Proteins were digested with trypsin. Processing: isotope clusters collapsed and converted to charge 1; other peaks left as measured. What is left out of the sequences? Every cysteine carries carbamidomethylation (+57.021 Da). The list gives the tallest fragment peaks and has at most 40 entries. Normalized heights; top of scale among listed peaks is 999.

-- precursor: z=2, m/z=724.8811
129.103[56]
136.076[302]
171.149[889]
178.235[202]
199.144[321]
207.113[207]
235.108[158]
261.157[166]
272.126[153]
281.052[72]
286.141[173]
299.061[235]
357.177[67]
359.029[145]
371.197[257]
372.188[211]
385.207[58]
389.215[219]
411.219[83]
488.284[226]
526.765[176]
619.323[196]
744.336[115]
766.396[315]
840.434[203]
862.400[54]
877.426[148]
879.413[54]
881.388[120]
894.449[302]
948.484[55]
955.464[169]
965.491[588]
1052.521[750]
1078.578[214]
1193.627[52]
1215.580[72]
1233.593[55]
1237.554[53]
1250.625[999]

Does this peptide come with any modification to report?
Nope.

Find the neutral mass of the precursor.
The neutral mass is 1447.748 Da, from (m/z − 1.00728) × 2.

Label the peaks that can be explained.
261.157 y2 +NK, 389.215 y3 +Q, 488.284 y4 +V, 619.323 y5 +M, 766.396 y6 +F, 894.449 y7 +Q, 965.491 y8 +A, 1078.578 y9 +L, 1250.625 y11 +GD, 199.144 b2 +VV, 371.197 b4 +GD, 129.103 y1-H2O, 372.188 y3-NH3, 877.426 y7-NH3, 1233.593 y11-NH3, 171.149 a2, 272.126 VGD internal, 286.141 GDL internal, 357.177 GDLA internal, 385.207 VGDL internal

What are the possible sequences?
- VVGDLAQFMVQNK (prob. 0.99)

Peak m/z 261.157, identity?
At m/z 261.157: y2, corresponding to the last 2 residues (NK), charge 1+.

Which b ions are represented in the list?
b2 and b4.

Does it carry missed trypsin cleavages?
Zero missed sites.

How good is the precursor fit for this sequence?
Compared with the calculated m/z (724.8819), the error amounts to -1.2 ppm.